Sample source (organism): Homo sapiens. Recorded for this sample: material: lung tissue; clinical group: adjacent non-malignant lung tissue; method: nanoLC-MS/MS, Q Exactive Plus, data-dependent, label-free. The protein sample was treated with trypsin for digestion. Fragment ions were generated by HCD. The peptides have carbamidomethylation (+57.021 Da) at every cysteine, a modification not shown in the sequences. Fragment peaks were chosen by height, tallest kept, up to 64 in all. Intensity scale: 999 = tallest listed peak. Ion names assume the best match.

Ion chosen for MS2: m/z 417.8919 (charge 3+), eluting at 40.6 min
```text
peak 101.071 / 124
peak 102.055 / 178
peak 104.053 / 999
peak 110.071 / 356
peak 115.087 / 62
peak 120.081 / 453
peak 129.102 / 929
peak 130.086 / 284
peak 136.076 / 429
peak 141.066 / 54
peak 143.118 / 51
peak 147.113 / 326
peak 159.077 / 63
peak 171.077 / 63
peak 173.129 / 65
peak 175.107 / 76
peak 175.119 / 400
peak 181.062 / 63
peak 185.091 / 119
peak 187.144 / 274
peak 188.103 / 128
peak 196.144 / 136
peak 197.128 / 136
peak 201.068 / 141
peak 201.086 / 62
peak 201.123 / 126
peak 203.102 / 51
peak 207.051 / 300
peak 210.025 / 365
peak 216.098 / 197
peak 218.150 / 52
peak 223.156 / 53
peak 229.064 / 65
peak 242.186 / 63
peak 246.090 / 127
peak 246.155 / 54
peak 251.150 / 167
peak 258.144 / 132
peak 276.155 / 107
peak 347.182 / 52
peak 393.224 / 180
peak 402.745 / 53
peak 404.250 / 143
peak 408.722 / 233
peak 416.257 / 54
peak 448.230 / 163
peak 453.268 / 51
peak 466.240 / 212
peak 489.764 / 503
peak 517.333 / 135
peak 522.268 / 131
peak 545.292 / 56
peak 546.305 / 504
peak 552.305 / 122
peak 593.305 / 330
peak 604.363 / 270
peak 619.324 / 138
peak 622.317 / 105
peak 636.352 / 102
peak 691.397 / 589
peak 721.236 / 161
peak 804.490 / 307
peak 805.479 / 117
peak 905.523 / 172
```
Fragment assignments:
- y1, 147.113
- y2, 276.155
- y3, 404.250
- y4, 517.333
- y5, 604.363
- y6, 691.397
- y7++, 402.745
- y8, 905.523
- y8++, 453.268
- b2, 246.090
- y1-H2O, 129.102
- y1-NH3, 130.086
- y2-H2O, 258.144
- y10-NH3++, 552.305
- b2-NH3, 229.064
- imm(E), 102.055
- imm(M), 104.053
Top hit: MNTTLSSLKEK
P(correct): 99%
Modified residues: none
Cleavages seen: 9 of 10
Protein match: Cytosolic phospholipase A2 (PLA2G4A, P47712)
Position in protein: 308-318
Organism: Homo sapiens
Residues whose order the peaks leave open: M1-N2